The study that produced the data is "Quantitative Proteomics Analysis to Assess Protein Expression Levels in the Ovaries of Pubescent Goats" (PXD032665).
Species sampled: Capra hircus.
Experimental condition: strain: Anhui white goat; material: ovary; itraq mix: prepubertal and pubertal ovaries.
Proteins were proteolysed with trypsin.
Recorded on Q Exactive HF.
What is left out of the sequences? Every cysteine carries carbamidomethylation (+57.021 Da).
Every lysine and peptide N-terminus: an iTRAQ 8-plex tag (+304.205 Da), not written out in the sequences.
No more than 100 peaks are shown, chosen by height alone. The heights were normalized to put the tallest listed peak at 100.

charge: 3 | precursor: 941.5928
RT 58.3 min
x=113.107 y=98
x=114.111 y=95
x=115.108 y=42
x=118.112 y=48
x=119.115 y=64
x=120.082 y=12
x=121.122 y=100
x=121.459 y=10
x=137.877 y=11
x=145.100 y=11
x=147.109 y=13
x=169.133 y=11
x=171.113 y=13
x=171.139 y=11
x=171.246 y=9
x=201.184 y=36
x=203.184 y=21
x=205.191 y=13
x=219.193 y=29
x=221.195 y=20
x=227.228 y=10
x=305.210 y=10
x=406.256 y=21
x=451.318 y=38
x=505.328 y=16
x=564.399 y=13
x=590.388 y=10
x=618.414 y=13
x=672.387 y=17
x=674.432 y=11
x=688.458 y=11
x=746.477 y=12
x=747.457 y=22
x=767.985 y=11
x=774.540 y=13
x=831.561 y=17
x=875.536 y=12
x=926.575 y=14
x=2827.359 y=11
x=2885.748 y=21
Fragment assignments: 451.318 = y1 +K; 564.399 = y2 +I; 774.540 = y4 +PI; 831.561 = y5 +G; 406.256 = b1 +T; 505.328 = b2 +V; 618.414 = b3 +I; 747.457 = b4 +E; 590.388 = b5^2+ +K; 305.210 = tag ion; 113.107 = tag reporter; 114.111 = tag reporter; 115.108 = tag reporter; 118.112 = tag reporter; 119.115 = tag reporter; 121.122 = tag reporter
Candidate sequences:
#1 TVIEKPVWLGFLGPIIK: 0.99
PTMs: only the fixed ones | Formula: C116[13C]21H224N29[15N]3O30 | Monoisotopic mass: 2821.7602 Da | Error: -1.3 ppm | Stretches of unproven order: P6-L12, P14-I15